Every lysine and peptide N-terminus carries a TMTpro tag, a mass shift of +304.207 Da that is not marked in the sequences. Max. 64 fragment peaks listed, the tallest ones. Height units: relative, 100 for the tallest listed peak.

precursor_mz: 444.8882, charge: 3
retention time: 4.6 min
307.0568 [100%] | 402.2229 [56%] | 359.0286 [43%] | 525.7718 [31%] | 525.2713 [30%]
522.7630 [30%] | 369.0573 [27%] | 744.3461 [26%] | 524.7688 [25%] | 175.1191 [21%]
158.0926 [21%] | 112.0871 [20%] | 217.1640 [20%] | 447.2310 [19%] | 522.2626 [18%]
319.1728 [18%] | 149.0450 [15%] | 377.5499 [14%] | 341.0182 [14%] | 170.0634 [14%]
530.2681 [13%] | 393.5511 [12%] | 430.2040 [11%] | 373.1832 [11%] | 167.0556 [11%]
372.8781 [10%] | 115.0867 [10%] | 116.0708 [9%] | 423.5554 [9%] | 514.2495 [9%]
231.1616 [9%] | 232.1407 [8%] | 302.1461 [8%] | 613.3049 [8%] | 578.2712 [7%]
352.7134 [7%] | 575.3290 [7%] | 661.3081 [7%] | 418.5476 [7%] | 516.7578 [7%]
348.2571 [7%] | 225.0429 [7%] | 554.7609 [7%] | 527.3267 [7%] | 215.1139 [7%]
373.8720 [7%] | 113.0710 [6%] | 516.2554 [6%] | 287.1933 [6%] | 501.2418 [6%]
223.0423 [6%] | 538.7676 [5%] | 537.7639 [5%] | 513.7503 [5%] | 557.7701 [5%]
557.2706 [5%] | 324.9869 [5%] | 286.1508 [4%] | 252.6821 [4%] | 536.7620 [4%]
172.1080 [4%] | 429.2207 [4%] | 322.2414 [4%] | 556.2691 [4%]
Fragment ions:
175.1191,y1 +R
232.1407,y2 +G
319.1728,y3 +S
447.2310,y4 +Q
578.2712,y5 +M
231.1616,b1²⁺ +R
158.0926,y1-NH3
215.1139,y2-NH3
302.1461,y3-NH3
429.2207,y4-H2O
430.2040,y4-NH3
661.3081,y6-CH4SO
423.5554,p-CH4SO³⁺
112.0871,imm R-NH3
Assignment: RM(ox)M(ox)MQSGR - 75% / RMM(ox)M(ox)QSGR - 15% / RM(ox)MM(ox)QSGR - 5%
Observed mass: 1331.643 Da

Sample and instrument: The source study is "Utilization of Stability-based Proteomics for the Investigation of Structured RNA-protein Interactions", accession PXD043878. The sample originates from Homo sapiens. The proteins underwent trypsin digestion. Data were collected with HCD fragmentation on Orbitrap Exploris 480.